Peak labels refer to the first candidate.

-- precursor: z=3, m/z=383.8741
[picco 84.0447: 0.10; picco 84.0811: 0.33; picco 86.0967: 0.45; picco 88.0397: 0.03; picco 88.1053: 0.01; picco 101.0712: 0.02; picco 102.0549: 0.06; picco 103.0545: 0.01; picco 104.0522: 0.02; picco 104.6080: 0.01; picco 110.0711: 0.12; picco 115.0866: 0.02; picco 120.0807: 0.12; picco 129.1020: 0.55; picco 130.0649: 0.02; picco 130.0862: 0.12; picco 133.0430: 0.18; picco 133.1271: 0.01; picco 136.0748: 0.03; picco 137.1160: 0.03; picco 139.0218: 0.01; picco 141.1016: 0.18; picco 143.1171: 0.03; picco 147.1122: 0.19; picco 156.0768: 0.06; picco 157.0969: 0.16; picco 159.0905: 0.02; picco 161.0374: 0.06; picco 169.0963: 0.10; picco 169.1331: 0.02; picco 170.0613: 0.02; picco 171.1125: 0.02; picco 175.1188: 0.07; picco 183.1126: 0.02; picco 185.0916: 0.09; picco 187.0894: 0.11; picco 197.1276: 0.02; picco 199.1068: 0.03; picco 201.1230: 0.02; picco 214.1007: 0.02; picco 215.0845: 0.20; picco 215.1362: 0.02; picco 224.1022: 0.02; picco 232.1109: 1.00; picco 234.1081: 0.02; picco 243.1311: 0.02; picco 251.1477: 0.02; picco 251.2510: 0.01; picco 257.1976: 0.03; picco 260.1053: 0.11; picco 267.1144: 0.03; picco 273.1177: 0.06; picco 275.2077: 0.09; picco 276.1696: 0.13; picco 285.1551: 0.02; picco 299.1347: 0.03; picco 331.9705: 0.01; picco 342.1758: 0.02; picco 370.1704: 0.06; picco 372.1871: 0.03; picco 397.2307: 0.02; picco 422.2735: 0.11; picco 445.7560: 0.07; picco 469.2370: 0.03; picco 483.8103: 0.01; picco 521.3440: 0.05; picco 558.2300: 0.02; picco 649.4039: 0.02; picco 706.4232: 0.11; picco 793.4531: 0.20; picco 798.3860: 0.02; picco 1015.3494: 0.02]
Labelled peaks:
m/z 147.1122: y1
m/z 275.2077: y2
m/z 422.2735: y3
m/z 521.3440: y4
m/z 649.4039: y6
m/z 706.4232: y7
m/z 793.4531: y8
m/z 397.2307: y8++
m/z 445.7560: y9++
m/z 260.1053: b2
m/z 558.2300: b6
m/z 129.1020: y1-H2O
m/z 130.0862: y1-NH3
m/z 257.1976: y2-H2O
m/z 133.0430: a1
m/z 232.1109: a2
m/z 273.1177: internal SGGA
m/z 285.1551: internal GGAV
m/z 299.1347: internal PSGG
m/z 370.1704: internal PSGGA
m/z 469.2370: internal PSGGAV
m/z 84.0811: imm K-NH3
m/z 120.0807: imm F
Best hit: C(cam)VPSGGAVFKK (prob. 99%)
Calculated mass: 1148.6012 Da | Precursor mass error: -0.6 ppm | Intensity explained: 58%

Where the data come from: This one is from Homo sapiens. Experimental condition: material: cultured cells; fraction: HILIC fraction 12. Protease for the digest: trypsin. Ion dissociation was performed by HCD.